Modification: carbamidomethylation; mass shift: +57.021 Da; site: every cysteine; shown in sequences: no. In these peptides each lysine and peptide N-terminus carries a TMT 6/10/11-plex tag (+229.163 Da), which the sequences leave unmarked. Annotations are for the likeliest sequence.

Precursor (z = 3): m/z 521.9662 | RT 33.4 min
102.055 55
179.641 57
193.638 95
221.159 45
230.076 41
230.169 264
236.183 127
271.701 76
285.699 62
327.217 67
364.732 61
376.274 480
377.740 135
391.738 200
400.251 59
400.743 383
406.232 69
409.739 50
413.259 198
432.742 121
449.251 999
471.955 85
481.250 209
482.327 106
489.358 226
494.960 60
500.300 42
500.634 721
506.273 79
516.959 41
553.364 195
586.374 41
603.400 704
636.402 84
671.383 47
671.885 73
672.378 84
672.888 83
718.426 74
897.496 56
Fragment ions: y1 +K = 376.274; y2 +I = 489.358; y3 +N = 603.400; y4 +N[Deamidated] = 718.426; b1^2 +R = 193.638; b3^2 +LA = 285.699; b6^2 +M[Oxidation]EN[Deamidated] = 481.250; y3-NH3 = 586.374; b2-NH3 = 482.327; b3-NH3 = 553.364; b6-CH4SO = 897.496; precursor-CH4SO^3 = 500.634; imm E = 102.055; intact tag = 230.169
Peptide: RLAM[Oxidation]EN[Deamidated]NIK
Confidence: 99%
Alternatives: none
Modified residues: oxidation on M4 and deamidation on N6 | Molecular formula: C61[13C]8H120N16[15N]2O20S | Backbone bonds with an ion: 6 of 8 | Protein match: Lipoamide acyltransferase component of branched-chain alpha-keto acid dehydrogenase complex, mitochondrial (Dbt, P53395) | Protein positions: 179-187 | Species: Mus musculus | Neutral mass: 1562.877 Da

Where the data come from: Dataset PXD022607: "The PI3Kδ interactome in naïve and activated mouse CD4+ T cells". Sampled organism(s): Mus musculus. Sample details: material: CD4+ T cell blasts; extract: streptavidin affinity purification; mixed: p110δ-AviTag vs control pull-down, unstimulated vs TCR-stimulated. Proteins were subjected to digestion with trypsin. Acquired on Q Exactive Plus with HCD.